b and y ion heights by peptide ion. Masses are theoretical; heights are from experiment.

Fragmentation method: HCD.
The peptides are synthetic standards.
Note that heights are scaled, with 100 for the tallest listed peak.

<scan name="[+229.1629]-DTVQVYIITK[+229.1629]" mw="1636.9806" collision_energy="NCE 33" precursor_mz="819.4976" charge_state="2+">
<productMz>477.323 673.372 772.440 590.407 866.555 376.276 545.313 345.197 446.245 935.504 703.492 1048.588 965.623 1093.682 1161.672 1192.750 1293.798</productMz>
<int>100 95 81 76 71 67 67 62 57 48 43 38 24 24 19 10 10</int>
<ann>"y2" "b4" "b5" "y3" "y5" "y1" "b3" "b1" "b2" "b6" "y4" "b7" "y6" "y7" "b8" "y8" "y9"</ann>
</scan>

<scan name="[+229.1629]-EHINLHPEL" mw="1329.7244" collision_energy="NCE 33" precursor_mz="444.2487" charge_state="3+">
<productMz>362.203 496.272 836.483 723.399 359.213 358.197 487.274 418.745 248.639 609.356 305.182 722.383 132.102 495.256 261.145 361.695 835.467 418.237 535.801 600.322 608.340 486.767</productMz>
<int>100 88 51 43 42 39 29 23 17 13 8 8 7 6 5 4 3 2 2 2 2 1</int>
<ann>"b4^2" "b2" "b5" "b4" "b1" "y3" "b6^2" "b5^2" "b2^2" "b3" "b3^2" "y6" "y1" "y4" "y2" "y6^2" "y7" "y7^2" "b7^2" "b8^2" "y5" "y8^2"</ann>
</scan>

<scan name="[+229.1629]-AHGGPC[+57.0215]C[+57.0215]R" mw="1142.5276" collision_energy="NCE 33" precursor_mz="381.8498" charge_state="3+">
<productMz>219.637 296.620 301.207 495.180 248.147 592.233 706.276 649.254 552.309 276.658 335.150 438.266 325.131 175.119 495.288</productMz>
<int>100 44 39 38 31 29 26 20 19 16 16 16 13 9 8</int>
<ann>"b2^2" "y4^2" "b1" "y3" "b3^2" "y4" "y6" "y5" "b4" "b4^2" "y2" "b2" "y5^2" "y1" "b3"</ann>
</scan>

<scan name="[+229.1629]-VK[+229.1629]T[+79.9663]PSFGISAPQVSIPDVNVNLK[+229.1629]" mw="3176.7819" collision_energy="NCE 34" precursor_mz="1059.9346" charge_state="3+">
<productMz>1127.662 603.403 376.276 763.923 816.514 684.888 1327.778 489.360 876.479 564.335 915.582 702.471 628.346 926.013 686.497 1651.958 1240.746 329.239 434.259 728.404 969.529 1030.609 1426.847 1526.838 812.449 826.483 1368.769 343.752 526.301 599.836 620.877 1051.595 1026.071 1198.664 1255.685</productMz>
<int>100 30 25 18 15 14 14 13 13 12 12 10 7 7 6 6 5 4 4 4 4 4 4 4 3 3 3 2 2 2 2 2 1 1 1</int>
<ann>"y8" "y3" "y1" "b10^2" "y5" "b8^2" "y10" "y2" "b12^2" "y8^2" "y6" "y4" "b7^2" "b13^2" "b2" "y13" "y9" "b1" "b3^2" "b9^2" "b14^2" "y7" "y11" "b10" "b11^2" "y13^2" "b8" "b2^2" "b5^2" "b6^2" "y9^2" "b5" "b15^2" "b6" "b7"</ann>
</scan>

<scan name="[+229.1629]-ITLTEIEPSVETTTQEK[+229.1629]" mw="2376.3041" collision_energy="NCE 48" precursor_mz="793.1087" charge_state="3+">
<productMz>787.476 376.276 444.302 658.434 343.254 557.386 505.318 900.560 1029.603 734.425 633.377 835.472 936.520 1065.562</productMz>
<int>100 55 47 44 42 36 35 27 20 17 15 12 4 4</int>
<ann>"b5" "y1" "b2" "b4" "b1" "b3" "y2" "b6" "b7" "y4" "y3" "y5" "y6" "y7"</ann>
</scan>

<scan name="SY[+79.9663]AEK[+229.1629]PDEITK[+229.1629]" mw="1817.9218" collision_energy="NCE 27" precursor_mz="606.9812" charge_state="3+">
<productMz>444.707 466.269 477.323 888.407 931.530 331.069 615.268 376.276 644.897 744.937 590.407 671.810 402.106 531.149 709.419 719.450 550.747 834.477 722.334 493.233</productMz>
<int>100 66 49 46 42 25 24 21 20 20 17 13 11 11 10 10 5 5 3 2</int>
<ann>"b5^2" "y6^2" "y2" "b5" "y6" "b2" "b8^2" "y1" "y7^2" "y9^2" "y3" "b9^2" "b3" "b4" "y8^2" "y4" "b7^2" "y5" "b10^2" "b6^2"</ann>
</scan>

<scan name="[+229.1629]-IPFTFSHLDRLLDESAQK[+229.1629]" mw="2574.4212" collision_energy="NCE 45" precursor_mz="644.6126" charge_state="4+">
<productMz>343.254 376.276 587.375 688.423 504.334 575.371 662.403 791.446 922.524 440.307 644.875 758.930 827.460 835.492 906.473 1132.641 722.401 702.388 870.976 1019.557 481.936 892.998 944.510 595.668 1059.583</productMz>
<int>100 49 27 22 21 12 10 10 8 6 6 6 6 6 5 5 4 3 3 3 2 2 2 1 1</int>
<ann>"b1" "y1" "b3" "b4" "y2" "y3" "y4" "y5" "b6" "b2" "y9^2" "y11^2" "y12^2" "b5" "y6" "y8" "b10^2" "y10^2" "y13^2" "y7" "b10^3" "b13^2" "y14^2" "b13^3" "b7"</ann>
</scan>

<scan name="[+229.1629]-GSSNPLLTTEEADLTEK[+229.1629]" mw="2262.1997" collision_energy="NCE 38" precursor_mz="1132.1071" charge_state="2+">
<productMz>575.299 376.276 785.435 719.450 898.520 606.366 461.256 505.318 672.351 1365.695 834.477 905.514 374.224 1034.557 999.567 287.192 1264.647 1478.779 1163.599 1229.657 1688.916 1544.764 1358.700 1100.615</productMz>
<int>100 55 54 51 32 31 27 24 24 23 19 17 15 14 13 12 12 11 7 7 7 6 5 4</int>
<ann>"b4" "y1" "b6" "y4" "b7" "y3" "b3" "y2" "b5" "y10" "y5" "y6" "b2" "y7" "b8" "b1" "y9" "y11" "y8" "b10" "y13" "b13" "b11" "b9"</ann>
</scan>